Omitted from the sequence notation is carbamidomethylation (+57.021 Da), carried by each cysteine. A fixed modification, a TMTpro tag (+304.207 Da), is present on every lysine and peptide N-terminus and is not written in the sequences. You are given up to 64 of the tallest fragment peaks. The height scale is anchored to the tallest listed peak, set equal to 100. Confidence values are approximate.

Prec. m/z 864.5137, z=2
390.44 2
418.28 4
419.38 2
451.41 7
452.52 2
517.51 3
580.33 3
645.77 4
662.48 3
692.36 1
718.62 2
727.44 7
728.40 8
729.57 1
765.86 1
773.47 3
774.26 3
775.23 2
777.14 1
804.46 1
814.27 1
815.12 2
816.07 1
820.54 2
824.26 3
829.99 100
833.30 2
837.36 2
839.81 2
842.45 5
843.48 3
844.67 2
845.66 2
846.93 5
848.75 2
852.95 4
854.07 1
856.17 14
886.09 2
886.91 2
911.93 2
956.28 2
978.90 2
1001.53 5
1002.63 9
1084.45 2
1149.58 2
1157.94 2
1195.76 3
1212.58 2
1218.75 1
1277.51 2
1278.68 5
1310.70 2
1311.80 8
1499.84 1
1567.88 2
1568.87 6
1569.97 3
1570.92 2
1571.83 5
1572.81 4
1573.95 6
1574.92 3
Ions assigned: 418.28 b1, 451.41 y1, 452.52 y1+i, 517.51 b2, 580.33 y2, 727.44 y3, 773.47 b4, 842.45 y4, 1001.53 b6, 1310.70 y8
Candidates, best first:
- IVQQLDFEK	high
Calculated mass: 1727.0115 Da | Error: +0.8 ppm | Matched intensity: 13% | Bond coverage: 7 of 8 | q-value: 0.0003 | From protein: Protocadherin Fat 1 (FAT1, Q14517) | Taxon: Homo sapiens | Stretches of unproven order: none

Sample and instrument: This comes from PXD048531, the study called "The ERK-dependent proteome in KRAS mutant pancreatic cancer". In terms of species, the sample is from Homo sapiens. Urea lysis, reduction/alkylation, LysC/trypsin digestion, TMTpro 16-plex labelling, high-pH RP fractionation (24 proteome fractions; Fe-NTA then TiO2 phosphoenrichment), nanoLC C18 120 min on Orbitrap Fusion Lumos, SPS-MS3 for proteome, HCD MS2 for phosphoproteome. The sample: material: cultured cells; health: pancreatic ductal adenocarcinoma (KRAS mutant); extract: total peptides (global proteome); multiplexed conditions: SCH772984 1 uM vs vehicle (DMSO), 1 h and 24 h; fraction: 8. The protease here was trypsin. Mass spectrometer: Orbitrap Fusion Lumos. Fragmentation method: CID. Fragment tolerance: 0.5 m/z.